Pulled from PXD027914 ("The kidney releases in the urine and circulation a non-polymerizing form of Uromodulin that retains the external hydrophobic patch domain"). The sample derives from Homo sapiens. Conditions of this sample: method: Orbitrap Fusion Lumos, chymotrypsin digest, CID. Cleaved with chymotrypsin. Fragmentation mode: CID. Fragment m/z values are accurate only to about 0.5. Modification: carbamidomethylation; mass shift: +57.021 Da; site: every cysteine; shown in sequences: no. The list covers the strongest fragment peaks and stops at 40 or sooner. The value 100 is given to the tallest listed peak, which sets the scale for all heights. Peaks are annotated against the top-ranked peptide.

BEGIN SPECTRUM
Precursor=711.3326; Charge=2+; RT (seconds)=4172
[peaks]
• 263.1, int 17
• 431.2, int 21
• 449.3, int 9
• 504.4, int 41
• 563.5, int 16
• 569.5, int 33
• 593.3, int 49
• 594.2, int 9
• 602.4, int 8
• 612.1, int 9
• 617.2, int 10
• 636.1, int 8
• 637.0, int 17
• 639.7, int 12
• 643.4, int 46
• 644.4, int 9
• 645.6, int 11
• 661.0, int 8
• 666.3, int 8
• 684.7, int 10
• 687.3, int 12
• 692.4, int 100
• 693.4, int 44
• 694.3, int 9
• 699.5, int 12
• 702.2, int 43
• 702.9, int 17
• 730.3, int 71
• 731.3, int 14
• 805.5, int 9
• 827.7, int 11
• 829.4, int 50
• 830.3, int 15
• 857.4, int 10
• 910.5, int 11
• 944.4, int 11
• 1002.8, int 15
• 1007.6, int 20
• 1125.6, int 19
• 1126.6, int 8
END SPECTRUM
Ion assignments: y6 = 593.3, y7 = 692.4, y8 = 805.5, b6 = 617.2, b7 = 730.3, b8 = 829.4, b9 = 944.4, prec-H2O(2+) = 702.2, y6 iso1 = 594.2, y7 iso1 = 693.4, b7 iso1 = 731.3, b8 iso1 = 830.3
Leading candidate: AEGCQAIVDTGTSL (0.90)
Modifications: only the fixed ones; Chemical formula: C57H96N16O24S; Monoisotopic mass: 1420.6504 Da; Backbone bonds with an ion: 4 of 13; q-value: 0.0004; Termini: one end was not made by the enzyme; Stretches of unproven order: A1-A6, T10-L14